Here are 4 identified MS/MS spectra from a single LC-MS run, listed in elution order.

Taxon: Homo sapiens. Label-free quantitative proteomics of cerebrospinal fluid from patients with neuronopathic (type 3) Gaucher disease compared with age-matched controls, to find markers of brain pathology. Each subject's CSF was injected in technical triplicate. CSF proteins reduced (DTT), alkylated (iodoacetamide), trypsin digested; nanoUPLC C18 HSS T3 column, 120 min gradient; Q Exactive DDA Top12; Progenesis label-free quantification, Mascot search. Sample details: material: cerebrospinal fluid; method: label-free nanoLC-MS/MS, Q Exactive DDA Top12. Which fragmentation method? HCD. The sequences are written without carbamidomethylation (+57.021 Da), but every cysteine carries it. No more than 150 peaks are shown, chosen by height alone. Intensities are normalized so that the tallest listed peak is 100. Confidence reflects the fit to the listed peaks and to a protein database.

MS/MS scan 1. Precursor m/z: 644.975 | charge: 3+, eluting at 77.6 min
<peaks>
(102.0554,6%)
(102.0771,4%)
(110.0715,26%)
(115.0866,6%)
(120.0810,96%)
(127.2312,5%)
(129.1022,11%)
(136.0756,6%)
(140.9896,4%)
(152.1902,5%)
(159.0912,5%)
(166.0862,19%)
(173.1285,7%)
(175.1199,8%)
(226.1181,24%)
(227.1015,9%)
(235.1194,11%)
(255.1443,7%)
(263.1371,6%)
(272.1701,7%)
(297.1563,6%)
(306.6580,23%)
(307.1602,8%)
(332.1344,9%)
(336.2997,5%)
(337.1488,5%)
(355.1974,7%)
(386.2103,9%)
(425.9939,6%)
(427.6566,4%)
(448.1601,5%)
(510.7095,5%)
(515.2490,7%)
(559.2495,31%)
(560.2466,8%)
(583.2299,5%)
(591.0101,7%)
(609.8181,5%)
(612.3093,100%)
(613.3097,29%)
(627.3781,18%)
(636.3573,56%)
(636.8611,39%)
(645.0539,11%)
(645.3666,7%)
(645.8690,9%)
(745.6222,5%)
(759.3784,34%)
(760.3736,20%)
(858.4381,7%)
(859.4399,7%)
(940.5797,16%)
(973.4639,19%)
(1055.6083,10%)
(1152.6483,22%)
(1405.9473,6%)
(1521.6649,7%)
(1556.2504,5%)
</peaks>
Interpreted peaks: y1 +R = 175.1199, y2 +P = 272.1701, y3 +N = 386.2103, y4 +E = 515.2490, y5 +P = 612.3093, y5^2 = 306.6580, y6 +F = 759.3784, y7 +V = 858.4381, y8 +D = 973.4639, y2-NH3 = 255.1443, b3-H2O = 226.1181, int. EP = 227.1015, int. PQA = 297.1563, int. PQAFD = 559.2495, imm. E = 102.0554, imm. F = 120.0810, y5^2 M+1 = 307.1602, y5 M+1 = 613.3097, y7 M+1 = 859.4399
Candidate: GSVGSEPQAFDVFPENPR - 0.90
Molecular formula: C85H125N23O29 | Monoisotopic mass: 1931.9014 Da | Explained intensity: 51%
Likely co-fragmented peptide: HPDLSIPELLR (2+), giving b2 = 235.1194, y5 = 627.3781, y8 = 940.5797, y9 = 1055.6083, y10 = 1152.6483

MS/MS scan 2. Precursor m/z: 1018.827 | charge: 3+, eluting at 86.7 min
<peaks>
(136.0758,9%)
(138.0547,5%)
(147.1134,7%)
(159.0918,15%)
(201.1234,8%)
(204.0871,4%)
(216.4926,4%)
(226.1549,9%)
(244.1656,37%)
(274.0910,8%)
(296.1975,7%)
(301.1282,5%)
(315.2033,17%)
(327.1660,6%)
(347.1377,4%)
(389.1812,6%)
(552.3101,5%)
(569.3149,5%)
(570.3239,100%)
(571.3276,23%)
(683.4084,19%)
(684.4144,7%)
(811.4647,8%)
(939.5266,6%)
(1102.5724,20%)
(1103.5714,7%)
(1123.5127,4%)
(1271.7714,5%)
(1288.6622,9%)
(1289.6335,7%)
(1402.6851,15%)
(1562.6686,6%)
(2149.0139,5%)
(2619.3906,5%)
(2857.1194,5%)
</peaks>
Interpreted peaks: y1 +K = 147.1134, y2 +P = 244.1656, y3 +A = 315.2033, y6 +PGT = 570.3239, y7 +L = 683.4084, y8 +Q = 811.4647, y9 +Q = 939.5266, y10 +Y = 1102.5724, y11 +W = 1288.6622, b2 +VT = 201.1234, y2-H2O = 226.1549, y6-H2O = 552.3101, b3-H2O = 296.1975, int. NW = 301.1282, int. PGTA = 327.1660, imm. Y = 136.0758, imm. W = 159.0918, y6 M+1 = 571.3276, y7 M+1 = 684.4144, y10 M+1 = 1103.5714
Candidate: VTISCSGSSSNIGSNTVNWYQQLPGTAPK at M+1 - 0.90
Molecular formula: C130H205N37O46S | Monoisotopic mass: 3052.4560 Da | Explained intensity: 78%

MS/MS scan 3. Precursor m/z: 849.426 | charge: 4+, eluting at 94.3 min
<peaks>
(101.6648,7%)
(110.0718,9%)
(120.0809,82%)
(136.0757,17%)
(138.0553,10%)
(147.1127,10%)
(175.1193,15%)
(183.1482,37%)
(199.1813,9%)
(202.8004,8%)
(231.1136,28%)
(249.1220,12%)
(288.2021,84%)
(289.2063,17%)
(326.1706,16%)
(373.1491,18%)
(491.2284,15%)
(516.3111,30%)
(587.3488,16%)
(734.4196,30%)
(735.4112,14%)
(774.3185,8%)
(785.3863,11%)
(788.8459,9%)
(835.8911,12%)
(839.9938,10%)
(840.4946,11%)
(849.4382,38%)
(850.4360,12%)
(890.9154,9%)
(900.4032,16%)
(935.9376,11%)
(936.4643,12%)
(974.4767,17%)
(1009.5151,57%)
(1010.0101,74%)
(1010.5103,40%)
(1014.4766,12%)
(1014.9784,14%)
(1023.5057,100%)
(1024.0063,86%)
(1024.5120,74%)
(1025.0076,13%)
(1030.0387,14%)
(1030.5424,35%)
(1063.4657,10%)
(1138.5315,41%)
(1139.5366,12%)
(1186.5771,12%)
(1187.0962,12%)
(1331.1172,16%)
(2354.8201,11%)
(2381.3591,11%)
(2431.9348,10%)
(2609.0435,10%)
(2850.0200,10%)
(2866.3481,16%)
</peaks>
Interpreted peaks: y1 +R = 175.1193, y2 +I = 288.2021, y4 +LD = 516.3111, y5 +A = 587.3488, y6 +F = 734.4196, y8 +SD = 936.4643, y9 +S = 1023.5057, y10 +D = 1138.5315, y19^2 = 1030.0387, b9 = 1063.4657, b21^2 = 1186.5771, b24^2 +SSD = 1331.1172, int. PID = 326.1706, imm. F = 120.0809, y2 M+1 = 289.2063, y9 M+1 = 1024.5120, y10 M+1 = 1139.5366
Candidate: ETTRPFSN[+0.9840]ECLGTTRPVVPIDSSDFALDIR - 0.85
Molecular formula: C146H232N40O51S | Monoisotopic mass: 3393.6511 Da | Explained intensity: 43%

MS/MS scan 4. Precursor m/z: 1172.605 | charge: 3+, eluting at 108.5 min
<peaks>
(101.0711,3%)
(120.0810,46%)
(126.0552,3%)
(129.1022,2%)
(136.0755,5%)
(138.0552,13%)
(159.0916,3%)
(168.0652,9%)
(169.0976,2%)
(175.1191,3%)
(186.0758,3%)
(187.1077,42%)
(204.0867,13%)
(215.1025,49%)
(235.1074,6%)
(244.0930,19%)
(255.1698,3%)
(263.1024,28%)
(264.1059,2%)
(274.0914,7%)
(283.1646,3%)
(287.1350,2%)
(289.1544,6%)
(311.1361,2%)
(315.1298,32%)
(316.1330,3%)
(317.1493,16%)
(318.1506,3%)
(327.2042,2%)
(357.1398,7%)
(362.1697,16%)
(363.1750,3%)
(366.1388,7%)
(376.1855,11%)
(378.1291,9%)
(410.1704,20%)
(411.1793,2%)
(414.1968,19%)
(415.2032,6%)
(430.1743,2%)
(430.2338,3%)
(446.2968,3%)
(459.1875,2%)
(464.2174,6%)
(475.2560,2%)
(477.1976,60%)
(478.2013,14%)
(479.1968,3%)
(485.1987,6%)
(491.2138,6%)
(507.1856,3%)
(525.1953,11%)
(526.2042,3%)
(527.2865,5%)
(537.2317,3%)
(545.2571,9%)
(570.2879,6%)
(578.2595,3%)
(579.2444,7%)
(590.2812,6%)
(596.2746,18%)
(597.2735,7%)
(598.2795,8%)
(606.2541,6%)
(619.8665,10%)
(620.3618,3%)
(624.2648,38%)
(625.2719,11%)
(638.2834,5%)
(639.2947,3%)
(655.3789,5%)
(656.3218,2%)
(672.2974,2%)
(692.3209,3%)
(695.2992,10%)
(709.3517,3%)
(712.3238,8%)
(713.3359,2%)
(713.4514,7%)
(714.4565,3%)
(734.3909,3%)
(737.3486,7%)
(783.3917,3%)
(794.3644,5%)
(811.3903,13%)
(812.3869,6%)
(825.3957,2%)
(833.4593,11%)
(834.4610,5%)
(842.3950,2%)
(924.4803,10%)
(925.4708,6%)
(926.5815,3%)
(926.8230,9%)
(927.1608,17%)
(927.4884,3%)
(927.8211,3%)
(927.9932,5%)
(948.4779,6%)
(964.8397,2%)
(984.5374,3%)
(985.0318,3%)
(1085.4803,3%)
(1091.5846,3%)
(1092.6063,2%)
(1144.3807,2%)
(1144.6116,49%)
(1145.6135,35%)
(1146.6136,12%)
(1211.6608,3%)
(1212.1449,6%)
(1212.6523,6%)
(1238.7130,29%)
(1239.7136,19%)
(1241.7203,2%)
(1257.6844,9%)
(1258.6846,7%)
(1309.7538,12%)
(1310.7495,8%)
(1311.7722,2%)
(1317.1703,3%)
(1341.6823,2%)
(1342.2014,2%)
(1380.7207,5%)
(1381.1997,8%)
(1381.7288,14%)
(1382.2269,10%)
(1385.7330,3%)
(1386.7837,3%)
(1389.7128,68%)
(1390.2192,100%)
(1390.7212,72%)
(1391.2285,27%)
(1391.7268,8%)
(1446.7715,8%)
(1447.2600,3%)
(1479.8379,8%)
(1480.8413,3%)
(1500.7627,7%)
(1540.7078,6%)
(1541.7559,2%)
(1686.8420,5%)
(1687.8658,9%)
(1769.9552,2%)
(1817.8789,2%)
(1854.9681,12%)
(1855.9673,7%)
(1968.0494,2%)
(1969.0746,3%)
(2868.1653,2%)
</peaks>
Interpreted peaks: y4 = 446.2968, y7 +PGL = 713.4514, y9 +GR = 926.5815, y12 +PSQ = 1238.7130, y12^2 = 619.8665, y13 +A = 1309.7538, y13^2 = 655.3789, y15 +GL = 1479.8379, y18 +SCQ = 1854.9681, y18^2 = 927.9932, y19 +I = 1968.0494, y19^2 = 984.5374, y23^2 = 1211.6608, y27^2 = 1389.7128, b2 +DV = 215.1025, b3 +F = 362.1697, b4 +D = 477.1976, b5 +F = 624.2648, b6 +I = 737.3486, y1-H2O = 129.1022, y27-H2O^2 = 1380.7207, y27-NH3^2 = 1381.1997, b4-H2O = 459.1875, b5-H2O = 606.2541, a2 = 187.1077, a6 = 709.3517, int. AP = 169.0976, int. FD-CO = 235.1074, int. DQ = 244.0930, int. FD = 263.1024, int. LNV = 327.2042, int. PGSD = 357.1398, int. DFI = 376.1855, int. FDF = 410.1704, int. PGSDQ = 485.1987, int. PGSDQL = 598.2795, imm. Q = 101.0711, imm. F = 120.0810, int. FD M+1 = 264.1059, b3 M+1 = 363.1750, b4 M+1 = 478.2013, b5 M+1 = 625.2719, y7 M+1 = 714.4565, y19^2 M+1 = 985.0318, y12 M+1 = 1239.7136, y13 M+1 = 1310.7495, y27^2 M+1 = 1390.2192, y27^2 M+2 = 1390.7212, y27^2 M+3 = 1391.2285, y15 M+1 = 1480.8413, y18 M+1 = 1855.9673
Candidate: DVFDFIPGSDQLNVISCQGLAPSQGRPGLSLVK at M+1 - 0.85
Molecular formula: C155H248N42O49S | Monoisotopic mass: 3513.7926 Da | Explained intensity: 57%